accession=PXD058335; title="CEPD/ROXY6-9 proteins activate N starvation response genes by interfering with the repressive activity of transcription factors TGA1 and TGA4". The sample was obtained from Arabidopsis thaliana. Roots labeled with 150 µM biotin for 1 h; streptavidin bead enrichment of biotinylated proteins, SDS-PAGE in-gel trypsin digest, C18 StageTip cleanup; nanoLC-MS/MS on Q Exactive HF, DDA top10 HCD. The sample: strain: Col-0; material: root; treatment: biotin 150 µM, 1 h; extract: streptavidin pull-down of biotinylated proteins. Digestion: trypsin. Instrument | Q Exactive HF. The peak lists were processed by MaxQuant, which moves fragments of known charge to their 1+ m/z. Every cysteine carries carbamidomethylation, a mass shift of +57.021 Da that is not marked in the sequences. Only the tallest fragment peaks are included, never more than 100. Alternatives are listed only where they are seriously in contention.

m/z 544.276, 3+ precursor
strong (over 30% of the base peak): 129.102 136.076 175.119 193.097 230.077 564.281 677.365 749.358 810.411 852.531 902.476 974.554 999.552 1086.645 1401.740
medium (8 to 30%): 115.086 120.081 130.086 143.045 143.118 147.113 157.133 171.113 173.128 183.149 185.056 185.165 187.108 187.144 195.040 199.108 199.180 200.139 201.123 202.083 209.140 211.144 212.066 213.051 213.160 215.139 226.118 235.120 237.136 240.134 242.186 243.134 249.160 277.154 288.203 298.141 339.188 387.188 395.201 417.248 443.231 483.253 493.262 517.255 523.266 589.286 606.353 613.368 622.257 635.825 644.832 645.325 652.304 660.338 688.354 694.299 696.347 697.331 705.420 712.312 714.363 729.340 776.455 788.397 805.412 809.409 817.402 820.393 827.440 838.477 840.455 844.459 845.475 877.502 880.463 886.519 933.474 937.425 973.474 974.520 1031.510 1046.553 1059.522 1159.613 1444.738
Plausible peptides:
  DNLEKEPQIM[Oxidation]ELR | 99%
Modified residues: oxidation on M10 | Monoisotopic mass: 1629.8032 Da | Bond coverage: 10 of 12 | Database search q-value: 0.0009 | Neutral mass: 1629.806 Da
Annotated peaks: 175.119: y_1; 288.203: y_2; 417.248: y_3; 564.281: y_4; 677.365: y_5; 339.188: y_5^2; 902.476: y_7; 1031.510: y_8; 1159.613: y_9; 644.832: y_10^2; 1401.740: y_11; 230.077: b_2; 729.340: b_6; 613.368: y_5-64; 660.338: y_5-17; 788.397: y_6-17; 838.477: y_7-64; 443.231: y_7-17^2; 635.825: y_10-18^2; 212.066: b_2-18; 213.051: b_2-17; 712.312: b_6-17; 937.425: b_8-17; 202.083: a_2; 387.188: int(EKE); 483.253: int(KEPQ)